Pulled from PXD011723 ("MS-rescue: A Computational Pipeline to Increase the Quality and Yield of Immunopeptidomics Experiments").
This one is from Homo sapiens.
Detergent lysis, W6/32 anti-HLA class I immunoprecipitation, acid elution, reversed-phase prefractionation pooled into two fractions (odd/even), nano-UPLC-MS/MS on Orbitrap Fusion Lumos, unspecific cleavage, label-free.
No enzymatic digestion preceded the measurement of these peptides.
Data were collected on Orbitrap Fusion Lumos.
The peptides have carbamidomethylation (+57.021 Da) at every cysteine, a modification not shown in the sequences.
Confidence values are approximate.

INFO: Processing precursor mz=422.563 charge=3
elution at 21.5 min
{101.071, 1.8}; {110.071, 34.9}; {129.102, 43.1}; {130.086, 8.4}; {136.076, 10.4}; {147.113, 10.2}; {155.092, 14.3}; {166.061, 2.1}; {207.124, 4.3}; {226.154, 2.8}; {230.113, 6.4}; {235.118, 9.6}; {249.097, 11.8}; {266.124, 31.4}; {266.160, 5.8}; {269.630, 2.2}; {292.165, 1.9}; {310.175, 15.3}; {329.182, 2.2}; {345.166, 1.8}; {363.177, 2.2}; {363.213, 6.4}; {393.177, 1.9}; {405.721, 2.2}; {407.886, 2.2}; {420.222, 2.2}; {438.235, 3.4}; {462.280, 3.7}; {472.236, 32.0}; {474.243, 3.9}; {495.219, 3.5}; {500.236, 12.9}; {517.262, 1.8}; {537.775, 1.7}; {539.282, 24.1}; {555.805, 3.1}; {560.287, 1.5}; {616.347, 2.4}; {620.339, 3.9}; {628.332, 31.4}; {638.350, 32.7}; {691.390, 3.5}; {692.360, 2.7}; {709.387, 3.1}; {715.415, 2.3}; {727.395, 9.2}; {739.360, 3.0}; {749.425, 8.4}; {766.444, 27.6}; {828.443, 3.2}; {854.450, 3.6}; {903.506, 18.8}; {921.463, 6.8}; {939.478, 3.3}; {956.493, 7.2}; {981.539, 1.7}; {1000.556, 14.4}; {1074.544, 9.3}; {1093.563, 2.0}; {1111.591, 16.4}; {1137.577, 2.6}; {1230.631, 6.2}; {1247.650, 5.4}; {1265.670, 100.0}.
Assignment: HQPHKVTQYK, high, 99%
Modifications: none; Chemical formula: C57H88N18O15; Theoretical neutral mass: 1264.6677 Da; Bond coverage: 8 of 9; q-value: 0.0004; Neutral mass: 1264.667 Da
Assigned peaks: y1+ = 147.113, y2+ = 310.175, y3+ = 438.235, y4+ = 539.282, y5+ = 638.350, y6+ = 766.444, y7+ = 903.506, y8+ = 1000.556, b2+ = 266.124, b3+ = 363.177, b4+ = 500.236, b5+ = 628.332, b6+ = 727.395, b7+ = 828.443, b9++ = 560.287, y1-H2O+ = 129.102, y1-NH3+ = 130.086, y2-H2O+ = 292.165, y3-H2O+ = 420.222, y5-H2O+ = 620.339, y6-NH3+ = 749.425, y9-NH3+ = 1111.591, y9-H2O++ = 555.805, b2-NH3+ = 249.097, b3-H2O+ = 345.166, b6-H2O+ = 709.387, b7-H2O++ = 405.721, b8-NH3+ = 939.478, prec+ = 1265.670, PH-CO internal = 207.124, TQ internal = 230.113, PH internal = 235.118, HK internal = 266.160, VTQ internal = 329.182, PHK internal = 363.213, TQY internal = 393.177, PHKV internal = 462.280, PHKVTQ internal = 691.390, Q immonium = 101.071, H immonium = 110.071, Y immonium = 136.076